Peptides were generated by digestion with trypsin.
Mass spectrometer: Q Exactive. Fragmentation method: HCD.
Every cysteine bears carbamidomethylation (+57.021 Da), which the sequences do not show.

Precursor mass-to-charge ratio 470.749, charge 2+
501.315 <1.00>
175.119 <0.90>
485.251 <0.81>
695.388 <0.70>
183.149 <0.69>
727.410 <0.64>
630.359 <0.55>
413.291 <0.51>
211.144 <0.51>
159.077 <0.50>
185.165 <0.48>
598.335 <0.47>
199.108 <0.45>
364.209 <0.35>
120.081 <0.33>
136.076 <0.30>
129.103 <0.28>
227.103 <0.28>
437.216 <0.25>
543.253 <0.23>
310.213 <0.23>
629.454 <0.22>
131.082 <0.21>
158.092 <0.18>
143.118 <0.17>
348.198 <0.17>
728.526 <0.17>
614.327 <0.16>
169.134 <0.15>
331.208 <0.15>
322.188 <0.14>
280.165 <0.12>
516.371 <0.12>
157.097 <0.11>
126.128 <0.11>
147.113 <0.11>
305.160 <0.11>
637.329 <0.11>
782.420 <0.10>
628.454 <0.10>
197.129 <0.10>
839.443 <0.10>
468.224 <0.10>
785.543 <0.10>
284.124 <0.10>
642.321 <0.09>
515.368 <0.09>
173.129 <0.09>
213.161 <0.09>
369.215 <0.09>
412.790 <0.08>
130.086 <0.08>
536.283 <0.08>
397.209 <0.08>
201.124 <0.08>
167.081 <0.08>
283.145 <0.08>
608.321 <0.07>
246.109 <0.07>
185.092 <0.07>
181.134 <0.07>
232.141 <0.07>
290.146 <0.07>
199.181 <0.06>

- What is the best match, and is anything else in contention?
  TGSPIYFR
Posterior probability: 0.99

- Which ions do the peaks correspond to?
  F immonium 120.081; a2 131.082; Y immonium 136.076; y1-NH3 158.092; b2 159.077; y1 175.119; b3 246.109; y2-NH3 305.160; y2 322.188; y5++ 348.198; y3-NH3 468.224; y3 485.251; y4 598.335; y5 695.388; y6 782.420; y7 839.443

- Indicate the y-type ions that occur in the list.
  y1, y2, y3, y4, y5, y6 and y7.

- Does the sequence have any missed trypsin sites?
  It has none.

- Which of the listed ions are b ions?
  b2 and b3.

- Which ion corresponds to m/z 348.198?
  mz=348.198; ion=y5++; description=the last 5 residues (PIYFR), charge 2+